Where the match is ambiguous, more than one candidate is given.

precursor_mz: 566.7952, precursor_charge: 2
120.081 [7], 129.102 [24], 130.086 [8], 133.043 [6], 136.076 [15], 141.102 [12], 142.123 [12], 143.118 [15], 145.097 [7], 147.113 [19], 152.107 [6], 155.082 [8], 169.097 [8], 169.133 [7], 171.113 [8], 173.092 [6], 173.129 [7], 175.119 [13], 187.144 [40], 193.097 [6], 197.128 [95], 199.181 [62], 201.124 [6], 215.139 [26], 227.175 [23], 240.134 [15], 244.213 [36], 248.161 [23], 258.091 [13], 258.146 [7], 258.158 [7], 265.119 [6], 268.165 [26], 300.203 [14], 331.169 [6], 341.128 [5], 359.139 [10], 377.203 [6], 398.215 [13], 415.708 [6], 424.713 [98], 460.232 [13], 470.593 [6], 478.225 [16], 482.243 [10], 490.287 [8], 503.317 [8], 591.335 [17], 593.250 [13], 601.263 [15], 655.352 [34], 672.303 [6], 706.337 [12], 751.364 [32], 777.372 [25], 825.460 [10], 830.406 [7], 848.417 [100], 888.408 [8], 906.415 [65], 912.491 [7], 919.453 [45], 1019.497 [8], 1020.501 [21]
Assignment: IIEAIDSSER (prob. 99%)
PTMs: none | Precursor error: -1.2 ppm | Share of listed intensity explained: 20% | Bonds covered: 7 of 9 | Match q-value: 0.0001 | From protein: Pumilio family RNA-binding protein (EHI_026330, C4M5U9) | Location: 483-492 | Protein's organism: Entamoeba histolytica | Residues whose order the peaks leave open: S7-E9
Marked peaks: y1 = 175.119 | a2 = 199.181 | b2 = 227.175 | y4 = 478.225 | y5 = 593.250 | y6 = 706.337 | y7 = 777.372 | y8-H2O = 888.408 | y8 = 906.415 | y9 = 1019.497
Apparently also in the isolation window: LTAPC(cam)TLETK/2 at m/z 567.30, with y1 = 147.113 | b2 = 215.139 | y2 = 248.161 | y3 = 377.203 | y4 = 490.287 | y5 = 591.335 | y6 = 751.364 | y7 = 848.417 | y8 = 919.453 | y9 = 1020.501

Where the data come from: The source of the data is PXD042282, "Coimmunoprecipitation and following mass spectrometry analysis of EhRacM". The sample was taken from Entamoeba histolytica HM-1:IMSS. Sample details: strain: HM-1:IMSS; material: trophozoites; genotype: HA-EhRacM overexpression; treatment: DSP crosslinking; medium: BIS medium; extract: anti-HA co-immunoprecipitation eluate. The protease used was trypsin. Data were collected on Orbitrap Fusion Lumos.